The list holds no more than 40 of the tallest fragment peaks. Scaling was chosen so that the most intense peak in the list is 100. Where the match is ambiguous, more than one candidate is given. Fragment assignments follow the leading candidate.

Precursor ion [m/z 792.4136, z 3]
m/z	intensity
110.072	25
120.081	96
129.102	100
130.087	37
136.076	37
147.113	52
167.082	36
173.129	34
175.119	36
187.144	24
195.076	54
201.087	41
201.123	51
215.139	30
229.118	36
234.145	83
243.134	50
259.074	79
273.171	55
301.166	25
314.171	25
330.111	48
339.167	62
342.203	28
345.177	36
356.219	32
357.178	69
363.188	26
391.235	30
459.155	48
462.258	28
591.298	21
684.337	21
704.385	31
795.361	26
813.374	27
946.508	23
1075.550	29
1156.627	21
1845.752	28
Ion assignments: 129.102 [y1-H2O+]; 130.087 [y1-NH3+]; 147.113 [y1+]; 234.145 [y2+]; 259.074 [b2-NH3+]; 314.171 [internal AEL]; 330.111 [b3-NH3+]; 342.203 [internal LLD]; 345.177 [y3-H2O+]; 356.219 [internal ELI]; 363.188 [y3+]; 459.155 [b4-NH3+]; 462.258 [y4+]; 591.298 [y5+]; 684.337 [b6-H2O+]; 704.385 [y6+]; 813.374 [b7-H2O+]; 946.508 [y8+]; 1075.550 [y9+]
Interpretation: QM[Oxidation]AELIELLDKEEILEVESK
Reliability: probable
Molecular formula: C103H175N23O38S
Theoretical neutral mass: 2374.2189 Da
Precursor mass error: +0.0 ppm
Bonds covered: 8 of 19
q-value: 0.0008
Order not fixed by the main ion series: Q1-K11, E13-I14

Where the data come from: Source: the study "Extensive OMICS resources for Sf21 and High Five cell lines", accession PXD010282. The study covers Spodoptera frugiperda and Trichoplusia ni. Sample conditions: strain: Sf21; material: cells; extract: tryptic peptides, high pH reversed-phase prefractionated; method: MaxQuant Andromeda peak list, HCD FTMS. Digest: trypsin. Fragment peaks have been charge-reduced to 1+ wherever their charge could be determined.